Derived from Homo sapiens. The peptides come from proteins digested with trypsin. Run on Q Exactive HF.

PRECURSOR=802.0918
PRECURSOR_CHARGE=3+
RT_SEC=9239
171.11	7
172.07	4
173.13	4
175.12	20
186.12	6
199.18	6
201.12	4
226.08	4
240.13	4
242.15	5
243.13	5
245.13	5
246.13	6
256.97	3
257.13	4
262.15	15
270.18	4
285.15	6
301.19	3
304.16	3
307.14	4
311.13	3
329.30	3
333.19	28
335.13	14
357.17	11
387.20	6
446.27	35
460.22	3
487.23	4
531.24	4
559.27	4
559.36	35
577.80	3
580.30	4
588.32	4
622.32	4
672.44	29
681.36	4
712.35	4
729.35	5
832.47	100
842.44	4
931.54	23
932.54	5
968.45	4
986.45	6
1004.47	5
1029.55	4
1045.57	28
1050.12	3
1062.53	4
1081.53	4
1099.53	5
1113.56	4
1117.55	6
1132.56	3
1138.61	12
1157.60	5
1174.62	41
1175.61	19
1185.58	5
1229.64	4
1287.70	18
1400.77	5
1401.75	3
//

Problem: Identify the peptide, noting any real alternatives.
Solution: GLMGTSTVEQLLENVC[+57.0215]LLLASR (99%)

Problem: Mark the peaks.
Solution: b2 (171.11) | int. TV-CO (173.13) | y1 (175.12) | int. TV (201.12) | int. QL (242.15) | int. LE (243.13) | int. LM (245.13) | y2 (262.15) | y3 (333.19) | int. VEQ (357.17) | int. C[+57.0215]LL (387.20) | y4 (446.27) | b5 (460.22) | int. NVC[+57.0215]L (487.23) | y5 (559.36) | y6 (672.44) | b8-H2O (729.35) | y7 (832.47) | y8 (931.54) | b10-H2O (986.45) | b10 (1004.47) | y9 (1045.57) | b11-H2O (1099.53) | b11 (1117.55) | y10-NH3 (1157.60) | y10 (1174.62) | y11 (1287.70)

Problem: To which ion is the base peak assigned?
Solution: The signal at m/z 832.47 corresponds to y7, namely the last 7 residues (CLLLASR), charge 1+.

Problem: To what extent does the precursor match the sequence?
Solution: The expected m/z is 802.0907, making the error +1.4 ppm.

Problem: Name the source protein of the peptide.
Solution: RRP12-like protein (RRP12, Q5JTH9), residues 933 to 954.

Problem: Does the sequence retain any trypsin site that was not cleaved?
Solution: No.